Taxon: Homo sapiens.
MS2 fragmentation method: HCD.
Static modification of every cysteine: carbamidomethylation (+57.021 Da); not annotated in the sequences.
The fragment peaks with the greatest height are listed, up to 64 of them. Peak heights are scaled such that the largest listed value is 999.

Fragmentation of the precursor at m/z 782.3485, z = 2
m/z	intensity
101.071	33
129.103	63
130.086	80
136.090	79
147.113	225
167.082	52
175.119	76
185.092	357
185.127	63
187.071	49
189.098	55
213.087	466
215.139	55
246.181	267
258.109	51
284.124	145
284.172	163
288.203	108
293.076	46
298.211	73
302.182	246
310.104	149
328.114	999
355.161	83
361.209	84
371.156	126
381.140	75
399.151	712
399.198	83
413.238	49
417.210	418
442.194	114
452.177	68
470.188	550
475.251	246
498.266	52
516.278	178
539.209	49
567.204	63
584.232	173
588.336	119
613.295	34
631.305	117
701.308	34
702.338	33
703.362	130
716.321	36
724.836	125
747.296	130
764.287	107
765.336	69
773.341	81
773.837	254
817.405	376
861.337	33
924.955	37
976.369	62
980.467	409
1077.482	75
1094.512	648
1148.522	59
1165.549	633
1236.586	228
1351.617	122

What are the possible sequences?
DPDAANYNDINDVK
Chance of being right: 99%

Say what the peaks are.
m/z 129.103: y_1-18
m/z 130.086: y_1-17
m/z 147.113: y_1
m/z 185.092: a_2
m/z 187.071: DA internal
m/z 213.087: b_2
m/z 246.181: y_2
m/z 258.109: DAA internal
m/z 284.124: PDA internal
m/z 310.104: b_3-18
m/z 328.114: b_3
m/z 355.161: PDAA internal
m/z 361.209: y_3
m/z 371.156: a_4
m/z 381.140: b_4-18
m/z 399.151: b_4
m/z 442.194: a_5
m/z 452.177: b_5-18
m/z 470.188: b_5
m/z 475.251: y_4
m/z 567.204: b_6-17
m/z 584.232: b_6
m/z 588.336: y_5
m/z 703.362: y_6
m/z 716.321: y_13-17(2+)
m/z 724.836: y_13(2+)
m/z 747.296: b_7
m/z 773.341: precursor-18(2+)
m/z 773.837: precursor-17(2+)
m/z 817.405: y_7
m/z 861.337: b_8
m/z 976.369: b_9
m/z 980.467: y_8
m/z 1077.482: y_9-17
m/z 1094.512: y_9
m/z 1148.522: y_10-17
m/z 1165.549: y_10
m/z 1236.586: y_11
m/z 1351.617: y_12

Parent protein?
Inorganic pyrophosphatase (PPA1, Q15181), residues 163 to 176.

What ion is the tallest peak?
It is b_3 at m/z 328.114: the first 3 residues (DPD), charge 1+.